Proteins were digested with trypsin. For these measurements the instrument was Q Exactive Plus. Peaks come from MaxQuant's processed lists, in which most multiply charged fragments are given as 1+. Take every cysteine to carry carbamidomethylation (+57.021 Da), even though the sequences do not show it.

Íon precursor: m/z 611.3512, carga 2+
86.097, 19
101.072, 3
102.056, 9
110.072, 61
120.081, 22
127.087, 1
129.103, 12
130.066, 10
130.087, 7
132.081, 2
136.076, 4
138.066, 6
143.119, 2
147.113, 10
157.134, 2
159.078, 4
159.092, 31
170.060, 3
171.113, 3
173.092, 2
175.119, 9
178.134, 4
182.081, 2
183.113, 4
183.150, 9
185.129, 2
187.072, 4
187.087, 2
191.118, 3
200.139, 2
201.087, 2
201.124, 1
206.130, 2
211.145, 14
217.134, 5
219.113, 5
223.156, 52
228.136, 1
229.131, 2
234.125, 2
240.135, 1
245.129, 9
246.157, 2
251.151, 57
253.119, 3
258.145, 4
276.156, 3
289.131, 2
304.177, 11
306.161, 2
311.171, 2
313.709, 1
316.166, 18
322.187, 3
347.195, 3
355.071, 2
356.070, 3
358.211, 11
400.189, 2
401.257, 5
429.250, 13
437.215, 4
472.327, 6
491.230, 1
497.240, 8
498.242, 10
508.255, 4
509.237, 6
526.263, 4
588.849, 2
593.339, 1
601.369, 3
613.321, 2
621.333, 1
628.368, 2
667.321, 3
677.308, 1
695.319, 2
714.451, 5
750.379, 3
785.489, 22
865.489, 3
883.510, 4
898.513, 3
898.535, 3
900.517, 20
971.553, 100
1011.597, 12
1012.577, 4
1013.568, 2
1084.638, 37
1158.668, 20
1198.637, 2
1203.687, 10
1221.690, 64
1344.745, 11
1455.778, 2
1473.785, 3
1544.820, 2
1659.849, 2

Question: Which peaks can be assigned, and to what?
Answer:
- y1, 175.119
- y2, 246.157
- y4, 472.327
- y5, 601.369
- y6, 714.451
- y7, 785.489
- y8, 900.517
- y9, 971.553
- y10, 1084.638
- b2, 251.151
- b3, 322.187
- b4, 437.215
- b5, 508.255
- b6, 621.333
- b6++, 311.171
- b7, 750.379
- y2-NH3, 229.131
- b3-H2O, 304.177
- a2, 223.156
- a6, 593.339
- parent, 1221.690
- int LA-CO, 157.134
- int AD-CO, 159.078
- int LA, 185.129
- int AD, 187.072
- immonium L/I, 86.097
- immonium E, 102.056
- immonium H, 110.072

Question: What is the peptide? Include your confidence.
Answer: HLADALELLAR
Confidence in the match: firm

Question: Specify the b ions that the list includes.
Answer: b2, b3, b4, b5, b6 and b7.